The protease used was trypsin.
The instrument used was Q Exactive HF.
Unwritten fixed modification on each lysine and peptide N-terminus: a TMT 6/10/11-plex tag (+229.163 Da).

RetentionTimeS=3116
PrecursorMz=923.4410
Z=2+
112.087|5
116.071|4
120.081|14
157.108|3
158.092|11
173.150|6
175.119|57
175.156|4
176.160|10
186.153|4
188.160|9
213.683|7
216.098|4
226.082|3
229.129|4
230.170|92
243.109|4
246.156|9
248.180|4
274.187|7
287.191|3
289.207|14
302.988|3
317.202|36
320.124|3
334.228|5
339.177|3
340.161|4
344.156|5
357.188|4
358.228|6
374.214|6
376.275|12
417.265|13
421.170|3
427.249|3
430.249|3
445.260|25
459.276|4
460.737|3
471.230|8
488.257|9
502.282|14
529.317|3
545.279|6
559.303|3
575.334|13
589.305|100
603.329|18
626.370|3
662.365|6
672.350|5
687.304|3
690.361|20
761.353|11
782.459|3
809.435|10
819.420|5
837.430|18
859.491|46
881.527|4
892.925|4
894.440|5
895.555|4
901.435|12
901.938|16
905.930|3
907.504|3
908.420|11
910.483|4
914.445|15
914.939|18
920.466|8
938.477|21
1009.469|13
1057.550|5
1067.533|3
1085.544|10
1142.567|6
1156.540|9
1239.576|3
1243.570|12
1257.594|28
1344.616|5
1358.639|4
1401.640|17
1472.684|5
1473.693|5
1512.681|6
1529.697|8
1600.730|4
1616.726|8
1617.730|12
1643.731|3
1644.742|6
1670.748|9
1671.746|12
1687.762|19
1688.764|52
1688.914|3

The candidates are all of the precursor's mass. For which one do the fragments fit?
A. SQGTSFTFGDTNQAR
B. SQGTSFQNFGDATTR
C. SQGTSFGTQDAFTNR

Select A (SQGTSFTFGDTNQAR). Matches among the b and y ions: 26 for A, 13 for B and 14 for C.

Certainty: confident
What each peak is:
589.305 → y5
230.170 → cleaved tag
175.119 → y1
317.202 → b1
1257.594 → b10
445.260 → b2
938.477 → b7
690.361 → b5
914.939 → precursor-NH3^2
837.430 → b6
603.329 → b4
1401.640 → y13
914.445 → precursor-H2O^2
289.207 → a1
120.081 → imm. F
502.282 → b3
1009.469 → y9
417.265 → a2
575.334 → a4
1243.570 → y11
158.092 → y1-NH3
761.353 → y7
908.420 → y8
809.435 → a6
1085.544 → b8
246.156 → y2
488.257 → y4
1156.540 → y10
1529.697 → y14
471.230 → y4-NH3
920.466 → b7-H2O
374.214 → y3
662.365 → a5
1142.567 → b9
1512.681 → y14-NH3
1344.616 → y12
672.350 → b5-H2O
1473.693 → b12 M+1
1057.550 → a8
819.420 → b6-H2O
112.087 → imm. R-NH3
1472.684 → b12
344.156 → internal-TNQ
1358.639 → b11
229.129 → y2-NH3
357.188 → y3-NH3
216.098 → internal-TN
910.483 → a7
1600.730 → b13
243.109 → internal-NQ
427.249 → b2-H2O
320.124 → internal-FGD
1067.533 → b8-H2O
421.170 → internal-TFGD
1239.576 → b10-H2O
687.304 → y6-NH3
157.108 → y1-H2O